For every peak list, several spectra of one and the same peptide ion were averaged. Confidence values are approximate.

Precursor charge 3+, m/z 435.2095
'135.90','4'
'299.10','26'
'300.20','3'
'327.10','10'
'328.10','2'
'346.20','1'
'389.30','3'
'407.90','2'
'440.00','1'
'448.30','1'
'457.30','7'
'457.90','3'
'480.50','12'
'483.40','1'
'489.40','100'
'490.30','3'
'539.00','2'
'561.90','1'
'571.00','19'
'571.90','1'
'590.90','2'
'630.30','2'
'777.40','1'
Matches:
1. YYVTM(ox)FHQAK (0.99)
PTMs: oxidation on M5; Formula: C61H86N14O16S; Matched intensity: 78%; Bond coverage: 5 of 9; Residues the ladder does not order: V3-T4, F6-H7, Q8-K10
Peak labels:
'135.90','4' "?"
'299.10','26' "a2"
'300.20','3' "?"
'327.10','10' "b2"
'328.10','2' "?"
'346.20','1' "y3"
'389.30','3' "y6²⁺"
'407.90','2' "?"
'440.00','1' "?"
'448.30','1' "?"
'457.30','7' "?"
'457.90','3' "?"
'480.50','12' "?"
'483.40','1' "?"
'489.40','100' "y8²⁺"
'490.30','3' "?"
'539.00','2' "?"
'561.90','1' "?"
'571.00','19' "y9²⁺"
'571.90','1' "?"
'590.90','2' "?"
'630.30','2' "y5"
'777.40','1' "y6"

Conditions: Sample source (organism): Schizosaccharomyces pombe. These are CID spectra. Fragments were measured at unit resolution, so match them within 0.5 m/z.